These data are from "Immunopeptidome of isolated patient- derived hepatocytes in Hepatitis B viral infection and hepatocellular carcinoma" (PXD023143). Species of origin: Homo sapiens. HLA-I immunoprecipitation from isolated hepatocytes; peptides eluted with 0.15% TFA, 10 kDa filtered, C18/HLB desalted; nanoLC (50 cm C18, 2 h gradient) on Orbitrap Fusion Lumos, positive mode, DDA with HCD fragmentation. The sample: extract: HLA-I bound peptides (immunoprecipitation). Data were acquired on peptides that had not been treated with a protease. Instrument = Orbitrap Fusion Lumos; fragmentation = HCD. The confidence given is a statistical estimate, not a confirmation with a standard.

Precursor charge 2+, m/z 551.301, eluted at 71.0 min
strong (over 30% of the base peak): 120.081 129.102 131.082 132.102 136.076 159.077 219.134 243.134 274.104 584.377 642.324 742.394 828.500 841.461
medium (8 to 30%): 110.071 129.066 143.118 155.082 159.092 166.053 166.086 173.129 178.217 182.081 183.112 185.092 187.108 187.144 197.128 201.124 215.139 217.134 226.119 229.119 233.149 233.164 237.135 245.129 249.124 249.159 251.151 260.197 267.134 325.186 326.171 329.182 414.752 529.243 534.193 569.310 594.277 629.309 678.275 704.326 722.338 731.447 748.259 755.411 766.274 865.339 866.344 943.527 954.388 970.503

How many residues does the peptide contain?
10 residues long.

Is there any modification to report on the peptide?
None.

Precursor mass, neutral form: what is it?
The expression (m/z − 1.00728) × 2 evaluates to 1100.587 Da.

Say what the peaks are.
120.081 immonium F, 131.082 a2, 132.102 y1, 159.077 b2, 260.197 y2, 274.104 b3, 325.186 internal PQV, 414.752 y7²⁺, 569.310 internal PFPQV, 584.377 y5, 731.447 y6, 828.500 y7, 943.527 y8, 970.503 b9

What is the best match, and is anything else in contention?
SADPFPQVKL, probability 99%

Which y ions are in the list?
y1, y2, y5, y6, y7 and y8.

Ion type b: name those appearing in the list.
b2, b3 and b9.

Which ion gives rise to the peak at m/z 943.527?
m/z 943.527 represents y8, namely the last 8 residues (DPFPQVKL), charge 1+.

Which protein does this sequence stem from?
Serine/threonine-protein kinase D1 (PRKD1, Q15139), residues 716 to 725; it is shared, with other genes numbering 1.